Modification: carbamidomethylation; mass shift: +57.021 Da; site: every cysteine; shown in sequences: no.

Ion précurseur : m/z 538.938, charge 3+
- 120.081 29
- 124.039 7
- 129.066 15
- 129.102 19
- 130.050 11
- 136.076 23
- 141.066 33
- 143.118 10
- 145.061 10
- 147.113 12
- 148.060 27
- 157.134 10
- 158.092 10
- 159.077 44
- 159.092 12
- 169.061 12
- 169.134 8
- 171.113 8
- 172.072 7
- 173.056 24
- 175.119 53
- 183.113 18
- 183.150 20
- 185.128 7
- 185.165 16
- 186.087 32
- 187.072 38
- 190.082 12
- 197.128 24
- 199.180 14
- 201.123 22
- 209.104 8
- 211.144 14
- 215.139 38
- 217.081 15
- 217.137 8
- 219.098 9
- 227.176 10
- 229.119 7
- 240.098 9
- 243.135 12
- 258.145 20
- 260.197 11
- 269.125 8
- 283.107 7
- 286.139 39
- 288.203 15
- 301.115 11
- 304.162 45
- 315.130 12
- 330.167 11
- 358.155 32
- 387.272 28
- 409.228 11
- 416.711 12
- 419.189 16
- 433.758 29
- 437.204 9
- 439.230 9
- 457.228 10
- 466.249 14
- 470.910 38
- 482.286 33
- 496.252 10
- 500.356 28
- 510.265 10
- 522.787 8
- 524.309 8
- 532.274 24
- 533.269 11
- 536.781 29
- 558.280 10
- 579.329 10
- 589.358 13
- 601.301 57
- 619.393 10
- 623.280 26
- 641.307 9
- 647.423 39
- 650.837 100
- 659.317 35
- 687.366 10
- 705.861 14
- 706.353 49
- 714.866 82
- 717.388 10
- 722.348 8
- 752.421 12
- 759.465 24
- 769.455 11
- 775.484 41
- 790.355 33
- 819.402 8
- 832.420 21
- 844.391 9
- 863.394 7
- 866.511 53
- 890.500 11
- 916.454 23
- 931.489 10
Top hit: GEQVERPPVWMMR
Match probability: 99%
Close rivals: -
Intensity explained: 30%
Bonds covered: 10 of 12
Observed mass: 1613.792 Da
Fragment ions: 650.837: y10++, 714.866: y11++, 601.301: y9++, 175.119: y1+, 706.353: y11-NH3++, 159.077: a2+, 187.072: b2+, 536.781: y8++, 623.280: y4+, 916.454: y7+, 419.189: y3-H2O+, 705.861: y11-H2O++, 315.130: b3+, 169.061: b2-H2O+, 159.092: imm W, 158.092: y1-NH3+, 437.204: y3+, 819.402: y6+, 722.348: y5+

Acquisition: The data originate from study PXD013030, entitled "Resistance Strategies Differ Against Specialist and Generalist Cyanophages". Sample conditions: organism: Synechococcus; treatment: cyanophage infection. Peptides were produced with trypsin as the protease. Fragment spectra were generated by HCD and measured on Q Exactive.